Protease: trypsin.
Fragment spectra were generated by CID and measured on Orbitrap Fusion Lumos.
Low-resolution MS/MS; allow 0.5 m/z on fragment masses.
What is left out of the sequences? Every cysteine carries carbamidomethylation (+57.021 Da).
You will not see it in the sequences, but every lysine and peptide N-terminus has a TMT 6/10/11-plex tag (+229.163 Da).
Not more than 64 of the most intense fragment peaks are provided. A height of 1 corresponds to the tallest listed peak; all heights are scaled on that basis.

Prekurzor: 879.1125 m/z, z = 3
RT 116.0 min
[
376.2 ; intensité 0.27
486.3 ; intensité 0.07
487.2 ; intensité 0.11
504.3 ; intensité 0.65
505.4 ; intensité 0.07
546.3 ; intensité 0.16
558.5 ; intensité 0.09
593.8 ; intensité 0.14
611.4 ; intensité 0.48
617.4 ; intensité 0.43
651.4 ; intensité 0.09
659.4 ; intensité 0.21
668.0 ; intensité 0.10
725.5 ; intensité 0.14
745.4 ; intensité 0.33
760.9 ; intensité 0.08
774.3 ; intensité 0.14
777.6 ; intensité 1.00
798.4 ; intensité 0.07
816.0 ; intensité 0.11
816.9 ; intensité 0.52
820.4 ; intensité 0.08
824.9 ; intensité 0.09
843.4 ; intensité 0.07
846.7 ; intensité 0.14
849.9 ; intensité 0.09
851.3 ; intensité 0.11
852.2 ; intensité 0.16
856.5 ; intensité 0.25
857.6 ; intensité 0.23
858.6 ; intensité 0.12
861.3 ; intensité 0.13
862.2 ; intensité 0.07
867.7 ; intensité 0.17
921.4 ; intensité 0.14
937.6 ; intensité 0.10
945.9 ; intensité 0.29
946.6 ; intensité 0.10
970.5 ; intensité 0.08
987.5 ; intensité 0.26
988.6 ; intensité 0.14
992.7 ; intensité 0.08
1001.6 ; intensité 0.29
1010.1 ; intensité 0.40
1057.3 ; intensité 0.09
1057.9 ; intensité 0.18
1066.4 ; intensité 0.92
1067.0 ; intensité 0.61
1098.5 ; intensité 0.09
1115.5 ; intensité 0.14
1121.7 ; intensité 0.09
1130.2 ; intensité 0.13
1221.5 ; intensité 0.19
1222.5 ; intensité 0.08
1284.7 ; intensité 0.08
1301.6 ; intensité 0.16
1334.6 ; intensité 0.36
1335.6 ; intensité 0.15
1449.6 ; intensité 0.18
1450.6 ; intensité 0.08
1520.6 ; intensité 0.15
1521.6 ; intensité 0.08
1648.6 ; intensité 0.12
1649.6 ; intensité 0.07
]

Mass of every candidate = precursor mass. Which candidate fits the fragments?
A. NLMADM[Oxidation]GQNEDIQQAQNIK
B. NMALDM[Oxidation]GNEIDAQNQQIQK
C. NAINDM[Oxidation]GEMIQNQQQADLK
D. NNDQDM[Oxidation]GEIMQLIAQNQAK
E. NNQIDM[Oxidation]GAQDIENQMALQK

B. Matches among the b and y ions: 6 for A, 20 for B, 5 for C, 4 for D and 4 for E.

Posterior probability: 0.99
Peak labels: [(376.2, "y1"), (504.3, "y2"), (617.4, "y3"), (745.4, "y4"), (987.5, "y6"), (1115.5, "y7"), (558.5, "y7²⁺"), (593.8, "y8²⁺"), (1301.6, "y9"), (651.4, "y9²⁺"), (546.3, "b3"), (774.3, "b5"), (921.4, "b6"), (1221.5, "b9"), (611.4, "b9²⁺"), (1334.6, "b10"), (668.0, "b10²⁺"), (1449.6, "b11"), (725.5, "b11²⁺"), (1520.6, "b12"), (760.9, "b12²⁺"), (1648.6, "b13"), (824.9, "b13²⁺"), (945.9, "b15²⁺"), (1010.1, "b16²⁺"), (1066.4, "b17²⁺"), (486.3, "y2-H2O"), (487.2, "y2-NH3"), (856.5, "y5-NH3"), (970.5, "y6-NH3"), (1098.5, "y7-NH3"), (1284.7, "y9-NH3"), (820.4, "y12-H2O²⁺"), (816.0, "b13-H2O²⁺"), (1121.7, "b18-H2O²⁺"), (505.4, "y2 13C"), (988.6, "y6 13C"), (1222.5, "b9 13C"), (1335.6, "b10 13C"), (1450.6, "b11 13C"), (1521.6, "b12 13C"), (1649.6, "b13 13C")]